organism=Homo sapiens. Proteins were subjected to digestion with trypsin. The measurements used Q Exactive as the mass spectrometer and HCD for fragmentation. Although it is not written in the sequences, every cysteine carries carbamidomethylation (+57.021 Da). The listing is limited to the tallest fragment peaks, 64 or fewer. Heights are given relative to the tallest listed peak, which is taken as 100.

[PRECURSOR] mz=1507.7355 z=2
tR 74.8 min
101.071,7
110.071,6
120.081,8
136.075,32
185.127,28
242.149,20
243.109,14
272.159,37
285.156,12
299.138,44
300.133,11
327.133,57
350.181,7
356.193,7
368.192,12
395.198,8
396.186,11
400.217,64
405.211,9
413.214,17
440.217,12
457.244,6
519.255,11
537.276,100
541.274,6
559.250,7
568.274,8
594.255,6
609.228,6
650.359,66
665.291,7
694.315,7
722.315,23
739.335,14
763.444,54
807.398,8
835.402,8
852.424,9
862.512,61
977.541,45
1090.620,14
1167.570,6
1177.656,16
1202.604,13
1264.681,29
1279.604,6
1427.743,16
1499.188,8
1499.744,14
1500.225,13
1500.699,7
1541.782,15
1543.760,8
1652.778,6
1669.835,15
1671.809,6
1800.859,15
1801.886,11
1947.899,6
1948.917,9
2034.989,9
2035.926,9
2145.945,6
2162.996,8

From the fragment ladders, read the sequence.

Precursor neutral mass is 3013.456 Da (m/z 1507.7355, charge state 2+).

y ladder, starting at 19.018 for water plus a proton, read from the C-terminus:
y1 185.127: +166.109 = R(+10.01)
y2 272.159: +87.032 = S
y3 400.217: +128.058 = Q
y4 537.276: +137.059 = H
y5 650.359: +113.083 = L/I
y6 763.444: +113.085 = L/I
y7 862.512: +99.068 = V
y8 977.541: +115.029 = D
y9 1090.620: +113.079 = L/I
y10 1177.656: +87.036 = S
y11 1264.681: +87.025 = S
y12 1427.743: +163.062 = Y
y13 1541.782: +114.039 = N
y14 1669.835: +128.053 = Q
y 2034.989: +365.154 = a stretch that the mass alone does not identify
Remainder from the last y ion to MH+: 979.47 = a stretch that the mass alone does not identify

b series, reading in from the N-terminus, initial value a proton (1.007):
b2 327.133: +326.126 = possibly Y + Y
b3 440.217: +113.084 = L/I
b4 568.274: +128.057 = Q
b6 739.335: +171.061 = a gap that may be G + N (this step gives no order)
b7 852.424: +113.089 = L/I

From b 852.424, y 2034.989 and the neutral mass: 128.06 = Q

These singly charged ions give only part of the sequence: <gap 326.126>LQ<gap 171.061>LQ<gap 365.154>QNYSSLDVLLHQSR(+10.01). L is written for L/I.

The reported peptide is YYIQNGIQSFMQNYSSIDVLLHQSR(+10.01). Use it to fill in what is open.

326.126 = YY (calculated 326.127)
171.061 = NG (calculated 171.064)
365.154 = SFM (calculated 365.141)
The peptide's calculated mass is 3013.463 Da.

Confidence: 0.99
Peaks accounted for: 101.07 (Q immonium), 110.07 (H immonium), 120.08 (F immonium), 136.08 (Y immonium), 185.13 (y(1)), 242.15 (int. IQ), 243.11 (int. QN), 272.16 (y(2)), 285.16 (int. NGI), 299.14 (a(2)), 327.13 (b(2)), 356.19 (int. IQN), 400.22 (y(3)), 405.21 (int. YIQ), 413.21 (int. IQNG), 440.22 (b(3)), 519.26 (int. YIQN), 537.28 (y(4)), 568.27 (b(4)), 650.36 (y(5)), 665.29 (b(5)-17), 722.32 (b(6)-17), 739.34 (b(6)), 763.44 (y(6)), 835.40 (b(7)-17), 852.42 (b(7)), 862.51 (y(7)), 977.54 (y(8)), 1090.62 (y(9)), 1177.66 (y(10)), 1264.68 (y(11)), 1427.74 (y(12)), 1541.78 (y(13)), 1669.84 (y(14)), 2034.99 (y(17))